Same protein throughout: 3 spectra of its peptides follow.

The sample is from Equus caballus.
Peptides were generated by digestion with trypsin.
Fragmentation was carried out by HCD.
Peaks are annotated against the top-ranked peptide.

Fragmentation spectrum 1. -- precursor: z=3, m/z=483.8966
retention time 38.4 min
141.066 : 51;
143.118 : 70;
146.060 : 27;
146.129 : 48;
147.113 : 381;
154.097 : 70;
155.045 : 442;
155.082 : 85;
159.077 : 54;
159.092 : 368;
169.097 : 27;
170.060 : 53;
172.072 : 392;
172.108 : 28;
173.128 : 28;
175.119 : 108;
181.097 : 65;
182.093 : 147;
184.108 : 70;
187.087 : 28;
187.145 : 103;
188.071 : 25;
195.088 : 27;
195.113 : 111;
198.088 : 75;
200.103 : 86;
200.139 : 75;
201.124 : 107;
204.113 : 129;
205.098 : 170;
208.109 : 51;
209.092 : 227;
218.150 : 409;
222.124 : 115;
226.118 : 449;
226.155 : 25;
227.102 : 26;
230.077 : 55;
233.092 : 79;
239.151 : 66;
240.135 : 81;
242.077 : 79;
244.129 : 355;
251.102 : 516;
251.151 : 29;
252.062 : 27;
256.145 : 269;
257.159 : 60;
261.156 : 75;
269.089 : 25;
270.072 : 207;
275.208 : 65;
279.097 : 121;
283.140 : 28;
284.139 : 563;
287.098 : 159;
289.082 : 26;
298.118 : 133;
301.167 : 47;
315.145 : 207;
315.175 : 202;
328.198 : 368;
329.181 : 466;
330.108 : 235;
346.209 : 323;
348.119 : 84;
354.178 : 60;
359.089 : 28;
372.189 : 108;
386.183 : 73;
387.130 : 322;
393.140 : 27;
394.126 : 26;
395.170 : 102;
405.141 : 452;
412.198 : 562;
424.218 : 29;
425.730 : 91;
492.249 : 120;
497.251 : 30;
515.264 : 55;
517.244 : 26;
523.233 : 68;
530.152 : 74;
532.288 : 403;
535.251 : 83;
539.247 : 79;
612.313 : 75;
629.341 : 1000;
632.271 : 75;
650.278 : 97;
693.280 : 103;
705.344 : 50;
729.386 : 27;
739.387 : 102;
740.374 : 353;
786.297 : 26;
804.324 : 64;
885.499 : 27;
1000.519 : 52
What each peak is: y1 147.113; y2 218.150; y3 346.209; y4 532.288; y5 629.341; y5++ 315.175; y7 885.499; y8 1000.519; b2 172.072; b3 287.098; b6 693.280; y2-H2O 200.139; y2-NH3 201.124; y3-H2O 328.198; y3-NH3 329.181; y4-NH3 515.264; y5-NH3 612.313; y6-NH3 740.374; y8-NH3++ 492.249; b2-NH3 155.045; b3-H2O 269.089; b3-NH3 270.072; b7-NH3 804.324; int(DKQ) 372.189; int(WQA) 386.183; int(NDY) 393.140; int(DYD) 394.126; int(QPW) 412.198; int(YDKQ) 535.251; Imm-W 159.092
Top candidate: GNDYDKQPWQAK
Certainty: very strong
Alternative assignments: n/a

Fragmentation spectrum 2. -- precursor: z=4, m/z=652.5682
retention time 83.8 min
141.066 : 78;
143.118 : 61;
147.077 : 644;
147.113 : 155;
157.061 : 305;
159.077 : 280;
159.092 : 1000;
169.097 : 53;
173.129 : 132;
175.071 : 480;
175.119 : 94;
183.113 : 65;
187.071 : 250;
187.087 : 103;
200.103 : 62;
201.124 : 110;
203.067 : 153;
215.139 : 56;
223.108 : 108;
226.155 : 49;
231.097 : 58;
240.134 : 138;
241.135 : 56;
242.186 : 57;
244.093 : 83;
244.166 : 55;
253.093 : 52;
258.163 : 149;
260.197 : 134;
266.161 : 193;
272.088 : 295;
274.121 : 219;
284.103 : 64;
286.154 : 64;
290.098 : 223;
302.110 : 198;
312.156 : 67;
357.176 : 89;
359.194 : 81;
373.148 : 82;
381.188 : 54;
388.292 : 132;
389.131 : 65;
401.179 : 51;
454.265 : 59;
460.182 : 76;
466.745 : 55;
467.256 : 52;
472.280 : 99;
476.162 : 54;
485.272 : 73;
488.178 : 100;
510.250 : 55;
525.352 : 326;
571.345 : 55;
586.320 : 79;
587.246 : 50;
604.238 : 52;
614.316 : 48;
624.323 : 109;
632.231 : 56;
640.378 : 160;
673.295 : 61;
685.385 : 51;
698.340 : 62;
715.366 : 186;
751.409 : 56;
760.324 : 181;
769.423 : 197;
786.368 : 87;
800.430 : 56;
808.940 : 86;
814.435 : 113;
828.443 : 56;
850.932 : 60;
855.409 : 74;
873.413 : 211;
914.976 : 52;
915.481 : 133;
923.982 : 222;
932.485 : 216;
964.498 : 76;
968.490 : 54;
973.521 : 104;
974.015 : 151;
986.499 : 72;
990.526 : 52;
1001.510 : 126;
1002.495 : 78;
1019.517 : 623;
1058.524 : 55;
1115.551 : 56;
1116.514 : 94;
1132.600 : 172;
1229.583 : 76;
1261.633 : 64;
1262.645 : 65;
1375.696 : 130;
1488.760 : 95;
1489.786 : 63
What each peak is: y1 147.113; y2 260.197; y3 388.292; y4 525.352; y5 640.378; y6 769.423; y7 932.485; y7++ 466.745; y8 1019.517; y9 1132.600; y10 1261.633; y11 1375.696; y12 1488.760; y13++ 808.940; y15++ 923.982; y16++ 973.521; b2 175.071; b3 290.098; b5 476.162; y2-H2O 242.186; y6-H2O 751.409; y8-H2O 1001.510; y8-NH3 1002.495; y13-NH3++ 800.430; y15-H2O++ 914.976; b2-H2O 157.061; b3-H2O 272.088; b14-NH3++ 786.368; a2 147.077; int(DA-CO) 159.077; int(VT-CO) 173.129; int(VT-H2O) 183.113; int(DA) 187.071; int(VT) 201.124; int(SD) 203.067; int(TE) 231.097; int(NE) 244.093; int(DH) 253.093; int(WV-CO) 258.163; int(HK) 266.161; int(WV) 286.154; int(LNE) 357.176; int(TEK) 359.194; int(DHK) 381.188; int(SDAD) 389.131; int(DWV) 401.179; int(TEKL) 472.280; int(EKLN) 485.272; int(DADW) 488.178; Imm-W 159.092; y16++ M+1 974.015; y10 M+1 1262.645
Top candidate: SSDADWVTEKLNEISYEDHKLK
Certainty: very strong
Alternative assignments: n/a

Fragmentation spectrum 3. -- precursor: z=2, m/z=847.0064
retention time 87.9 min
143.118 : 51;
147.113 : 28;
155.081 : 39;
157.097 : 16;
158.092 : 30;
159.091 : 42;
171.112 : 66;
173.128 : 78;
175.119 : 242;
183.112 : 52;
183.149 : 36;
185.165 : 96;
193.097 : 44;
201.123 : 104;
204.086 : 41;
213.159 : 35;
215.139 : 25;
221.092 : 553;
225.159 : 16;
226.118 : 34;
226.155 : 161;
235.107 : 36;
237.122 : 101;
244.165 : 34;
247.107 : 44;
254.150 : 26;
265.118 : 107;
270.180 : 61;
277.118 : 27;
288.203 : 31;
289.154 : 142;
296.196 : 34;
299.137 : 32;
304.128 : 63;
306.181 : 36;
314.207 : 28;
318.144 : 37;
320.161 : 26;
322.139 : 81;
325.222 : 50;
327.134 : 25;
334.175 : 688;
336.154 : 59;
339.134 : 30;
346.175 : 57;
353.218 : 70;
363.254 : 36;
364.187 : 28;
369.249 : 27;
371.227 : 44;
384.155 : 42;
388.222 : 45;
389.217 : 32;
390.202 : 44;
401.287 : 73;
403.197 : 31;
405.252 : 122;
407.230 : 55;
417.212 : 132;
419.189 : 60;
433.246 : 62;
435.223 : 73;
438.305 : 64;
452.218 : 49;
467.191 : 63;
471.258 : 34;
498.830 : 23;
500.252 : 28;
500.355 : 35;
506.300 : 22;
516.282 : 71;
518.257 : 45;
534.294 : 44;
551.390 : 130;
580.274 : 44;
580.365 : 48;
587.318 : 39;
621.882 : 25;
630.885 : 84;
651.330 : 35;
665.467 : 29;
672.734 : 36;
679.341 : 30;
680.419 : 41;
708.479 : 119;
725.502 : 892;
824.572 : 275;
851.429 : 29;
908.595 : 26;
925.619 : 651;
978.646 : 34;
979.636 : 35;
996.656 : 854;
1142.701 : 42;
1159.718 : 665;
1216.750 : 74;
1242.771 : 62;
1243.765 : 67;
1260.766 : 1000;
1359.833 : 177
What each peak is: y1 175.119; y2 288.203; y3 401.287; y4 500.355; y6 725.502; y7 824.572; y8 925.619; y9 996.656; y9++ 498.830; y10 1159.718; y10++ 580.365; y11 1260.766; y11++ 630.885; y12 1359.833; y12++ 680.419; b2 221.092; b3 334.175; b4 433.246; b5 534.294; y1-NH3 158.092; y6-NH3 708.479; y8-NH3 908.595; y9-H2O 978.646; y9-NH3 979.636; y10-NH3 1142.701; y11-H2O++ 621.882; b5-H2O 516.282; b6-H2O 679.341; b8-H2O 851.429; a2 193.097; a3 306.181; a4 405.252; a5 506.300; int(GL-CO) 143.118; int(GL) 171.112; int(VT-CO) 173.128; int(VT-H2O) 183.112; int(LV-CO) 185.165; int(VT) 201.123; int(LV) 213.159; int(PK) 226.155; int(YA) 235.107; int(TY-CO) 237.122; int(TY-H2O) 247.107; int(TY) 265.118; int(GLV) 270.180; int(LVT-H2O) 296.196; int(LVT) 314.207; int(TYA-H2O) 318.144; int(VPK) 325.222; int(TYA) 336.154; int(VTY-H2O) 346.175; int(VTY) 364.187; int(GLVT) 371.227; int(VTYA) 435.223; int(PKVL) 438.305; int(PKVLI) 551.390
Top candidate: YGLVTYATVPKVLIR
Certainty: very strong
Alternative assignments: n/a

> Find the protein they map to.
Complement factor B (CFB, A0A3Q2IDD2).

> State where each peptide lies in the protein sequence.
YGLVTYATVPKVLIR (309-323), SSDADWVTEKLNEISYEDHKLK (329-350), GNDYDKQPWQAK (487-498).

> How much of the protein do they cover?
49/768 residues (6%).